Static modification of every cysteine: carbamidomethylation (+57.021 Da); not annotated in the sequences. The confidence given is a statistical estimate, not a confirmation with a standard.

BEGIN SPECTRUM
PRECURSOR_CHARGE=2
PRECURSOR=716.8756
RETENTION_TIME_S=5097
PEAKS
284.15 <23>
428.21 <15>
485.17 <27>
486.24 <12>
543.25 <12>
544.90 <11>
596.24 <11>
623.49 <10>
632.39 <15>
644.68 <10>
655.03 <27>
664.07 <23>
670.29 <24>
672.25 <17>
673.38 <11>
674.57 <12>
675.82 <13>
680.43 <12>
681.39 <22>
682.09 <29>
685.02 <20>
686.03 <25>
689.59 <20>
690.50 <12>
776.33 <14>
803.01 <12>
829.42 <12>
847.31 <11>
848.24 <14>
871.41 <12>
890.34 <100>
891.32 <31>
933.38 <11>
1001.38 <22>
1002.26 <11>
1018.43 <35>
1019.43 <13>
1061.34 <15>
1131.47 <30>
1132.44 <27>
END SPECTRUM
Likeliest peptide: TTVLQGYEIDASK(+8) (90%)
Mods: a heavy SILAC label on K13
Molecular formula: C56[13C]6H101N13[15N]2O23
Error: +2.1 ppm
Intensity explained: 44%
Backbone bonds with an ion: 5 of 12
Protein match: Teneurin-4 (TENM4, Q6N022)
Taxon: Homo sapiens
Peak assignments: b3-18 at 284.15 | y4 at 428.21 | b5 at 543.25 | y6 at 670.29 | y8 at 890.34 | y8 M+1 at 891.32 | y9-17 at 1001.38 | y9-17 M+1 at 1002.26 | y9 at 1018.43 | y9 M+1 at 1019.43 | y10 at 1131.47 | y10 M+1 at 1132.44

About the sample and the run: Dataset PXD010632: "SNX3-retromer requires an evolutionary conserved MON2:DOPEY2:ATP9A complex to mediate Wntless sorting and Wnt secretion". Taxon: Homo sapiens. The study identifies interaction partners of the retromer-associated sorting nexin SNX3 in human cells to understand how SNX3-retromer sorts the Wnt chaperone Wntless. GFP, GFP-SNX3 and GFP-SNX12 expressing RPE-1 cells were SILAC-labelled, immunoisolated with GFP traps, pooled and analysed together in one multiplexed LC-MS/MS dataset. Sample conditions: strain: RPE-1; material: cell lysate; extract: GFP nanotrap immunoprecipitation; silac channels: GFP (light), GFP-SNX3 (medium), GFP-SNX12 (heavy). The digesting enzyme was trypsin. Instrument: LTQ Orbitrap Velos (fragmentation by CID). Fragment m/z values are accurate only to about 0.5.